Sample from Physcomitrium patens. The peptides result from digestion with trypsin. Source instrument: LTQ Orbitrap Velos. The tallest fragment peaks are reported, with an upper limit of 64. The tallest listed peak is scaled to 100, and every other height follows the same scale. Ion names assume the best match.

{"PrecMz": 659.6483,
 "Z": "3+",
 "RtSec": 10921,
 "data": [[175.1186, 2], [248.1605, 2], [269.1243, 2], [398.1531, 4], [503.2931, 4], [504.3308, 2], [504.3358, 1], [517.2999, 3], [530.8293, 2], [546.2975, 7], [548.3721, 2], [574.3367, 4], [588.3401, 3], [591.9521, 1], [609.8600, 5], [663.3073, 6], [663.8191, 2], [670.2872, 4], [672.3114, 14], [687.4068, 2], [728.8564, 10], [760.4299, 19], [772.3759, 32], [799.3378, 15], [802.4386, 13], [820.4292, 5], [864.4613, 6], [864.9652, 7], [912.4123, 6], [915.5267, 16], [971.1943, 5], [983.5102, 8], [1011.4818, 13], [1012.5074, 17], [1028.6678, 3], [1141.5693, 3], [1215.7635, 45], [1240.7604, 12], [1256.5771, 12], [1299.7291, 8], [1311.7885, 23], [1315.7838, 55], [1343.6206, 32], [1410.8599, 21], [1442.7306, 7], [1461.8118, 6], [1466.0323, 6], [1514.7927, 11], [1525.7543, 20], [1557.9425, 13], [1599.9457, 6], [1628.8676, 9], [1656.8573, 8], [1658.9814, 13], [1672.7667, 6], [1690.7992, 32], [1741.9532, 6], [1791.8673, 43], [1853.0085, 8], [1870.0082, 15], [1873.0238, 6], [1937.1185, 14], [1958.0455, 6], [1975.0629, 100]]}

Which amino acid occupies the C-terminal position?
The residue is arginine (R).

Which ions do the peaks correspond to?
175.1186 (y1) | 269.1243 (b3-18) | 546.2975 (y5) | 663.3073 (y12-18^2+) | 672.3114 (y12^2+) | 728.8564 (y13^2+) | 760.4299 (y7) | 772.3759 (y14^2+) | 1012.5074 (y9) | 1141.5693 (y10) | 1256.5771 (y11) | 1343.6206 (y12) | 1525.7543 (y14-18) | 1672.7667 (y15-18) | 1690.7992 (y15) | 1791.8673 (y16)

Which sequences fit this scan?
NATFSISDEDHTLGNSLR (very strong)

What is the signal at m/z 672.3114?
At m/z 672.3114 the ion is y12^2+, which denotes the last 12 residues (SDEDHTLGNSLR), charge 2+.

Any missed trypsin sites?
Count: 0.

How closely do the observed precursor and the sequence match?
The theoretical value, m/z 659.6485, yields a relative error of -0.2 ppm.